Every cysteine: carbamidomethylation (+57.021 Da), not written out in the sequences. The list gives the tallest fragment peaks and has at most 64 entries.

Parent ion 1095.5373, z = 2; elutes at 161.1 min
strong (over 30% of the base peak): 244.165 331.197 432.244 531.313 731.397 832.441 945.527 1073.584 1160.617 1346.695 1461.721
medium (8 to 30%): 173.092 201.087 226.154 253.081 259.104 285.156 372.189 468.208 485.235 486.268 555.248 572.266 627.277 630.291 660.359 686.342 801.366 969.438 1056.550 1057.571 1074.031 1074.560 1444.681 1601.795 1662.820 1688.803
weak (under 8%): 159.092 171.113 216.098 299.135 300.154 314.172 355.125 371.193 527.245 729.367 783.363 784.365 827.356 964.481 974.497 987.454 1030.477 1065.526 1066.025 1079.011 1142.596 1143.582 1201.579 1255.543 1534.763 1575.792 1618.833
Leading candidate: AELGNSR(cit)DWSQITAEVTSPK
Estimated probability: 0.99
Molecular formula: C93H148N26O35 | Theoretical neutral mass: 2189.0600 Da | Precursor error: +0.0 ppm | Share of listed intensity explained: 80% | Cleavages seen: 17 of 19
Annotation: [(159.09, "immonium W"), (171.11, "LG internal"), (173.09, "a2"), (201.09, "b2"), (216.10, "SQ internal"), (226.15, "y2-H2O"), (244.17, "y2"), (259.10, "GNS internal"), (285.16, "LGN internal"), (300.15, "ELG internal"), (314.17, "b3"), (331.20, "y3"), (371.19, "b4"), (372.19, "LGNS internal"), (432.24, "y4"), (468.21, "b5-NH3"), (485.24, "b5"), (531.31, "y5"), (555.25, "b6-NH3"), (572.27, "b6"), (660.36, "y6"), (731.40, "y7"), (827.36, "b8-NH3"), (832.44, "y8"), (945.53, "y9"), (1056.55, "y10-NH3"), (1073.58, "y10"), (1142.60, "y11-H2O"), (1143.58, "y11-NH3"), (1160.62, "y11"), (1346.70, "y12"), (1444.68, "y13-NH3"), (1461.72, "y13"), (1601.80, "y14-NH3"), (1688.80, "y15-NH3")]

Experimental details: organism=Homo sapiens. Digestion: trypsin. Fragmentation by HCD.